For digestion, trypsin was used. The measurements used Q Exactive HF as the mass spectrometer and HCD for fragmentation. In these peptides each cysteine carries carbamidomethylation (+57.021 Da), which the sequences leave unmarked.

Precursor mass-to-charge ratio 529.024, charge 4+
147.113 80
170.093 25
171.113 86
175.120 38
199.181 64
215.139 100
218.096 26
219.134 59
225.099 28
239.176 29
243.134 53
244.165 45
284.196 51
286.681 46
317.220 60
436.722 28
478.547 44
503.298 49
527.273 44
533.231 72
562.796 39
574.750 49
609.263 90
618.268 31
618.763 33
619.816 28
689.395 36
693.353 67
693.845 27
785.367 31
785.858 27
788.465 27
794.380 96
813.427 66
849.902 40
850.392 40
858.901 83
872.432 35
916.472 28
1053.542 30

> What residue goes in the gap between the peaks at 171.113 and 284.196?
A gap of 113.083 fits leucine or isoleucine (L/I), residue mass 113.084.

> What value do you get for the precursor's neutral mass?
2112.067 Da, found by subtracting 1.00728 from the m/z and multiplying the difference by 4.

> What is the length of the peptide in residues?
Peptide length = 19 residues.

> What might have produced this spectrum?
IGLIESDFNAHNDRVDGIK (confident)

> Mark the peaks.
y1+ (147.113); b2+ (171.113); internal-IE-CO (215.139); internal-IE (243.134); b3+ (284.196); y3+ (317.220); y9++ (527.273); y10++ (562.796); y11++ (619.816); y12++ (693.353); y14-H2O++ (785.367); y14-NH3++ (785.858); y14++ (794.380); y15-H2O++ (849.902); y15-NH3++ (850.392); y15++ (858.901); y9+ (1053.542)

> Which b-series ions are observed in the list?
b2 and b3.

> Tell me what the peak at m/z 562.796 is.
m/z 562.796 represents y10++, namely the last 10 residues (AHNDRVDGIK), charge 2+.

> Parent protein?
Spectrin alpha chain (spc-1, Q21408, Caenorhabditis elegans), residues 737 to 755.